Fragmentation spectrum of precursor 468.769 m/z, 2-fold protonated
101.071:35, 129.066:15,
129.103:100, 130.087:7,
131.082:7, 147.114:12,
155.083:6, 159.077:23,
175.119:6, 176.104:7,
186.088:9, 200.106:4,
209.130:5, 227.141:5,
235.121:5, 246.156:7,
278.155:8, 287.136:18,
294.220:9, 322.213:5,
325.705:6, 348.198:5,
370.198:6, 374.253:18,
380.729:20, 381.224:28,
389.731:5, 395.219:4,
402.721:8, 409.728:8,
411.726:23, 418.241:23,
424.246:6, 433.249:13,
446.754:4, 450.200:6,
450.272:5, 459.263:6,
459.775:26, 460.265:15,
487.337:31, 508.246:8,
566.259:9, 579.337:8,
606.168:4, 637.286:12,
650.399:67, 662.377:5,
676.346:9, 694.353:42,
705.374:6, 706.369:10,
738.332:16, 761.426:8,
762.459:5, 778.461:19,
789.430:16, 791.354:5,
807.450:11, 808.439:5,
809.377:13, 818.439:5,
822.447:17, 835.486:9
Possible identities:
  TGQYIKRA (confidence 99%)
Modifications: none
Chemical formula: C41H69N13O12
Calculated monoisotopic mass: 935.5189 Da
Share of listed intensity explained: 37%
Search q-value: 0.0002
Precursor neutral mass: 935.523 Da
Annotated peaks:
101.071  Q immonium
131.082  a2
159.077  b2
246.156  y2
287.136  b3
325.705  y5^2
374.253  y3
381.224  y6-NH3^2
389.731  y6^2
409.728  y7-NH3^2
418.241  y7^2
424.246  b7^2
450.200  b4
487.337  y4
650.399  y5
761.426  y6-NH3
778.461  y6
835.486  y7

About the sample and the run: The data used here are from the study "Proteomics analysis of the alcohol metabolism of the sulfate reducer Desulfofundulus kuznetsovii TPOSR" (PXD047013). organism=Desulfofundulus sp. TPOSR. Sample details: strain: TPOSR (DSM 110707); genome: GCF_011393055.1; material: cells; treatment: lactate (20 mM) as electron donor; time: mid-exponential phase. Proteins were digested with trypsin. Note that the data were acquired on Orbitrap Exploris 480 with HCD fragmentation.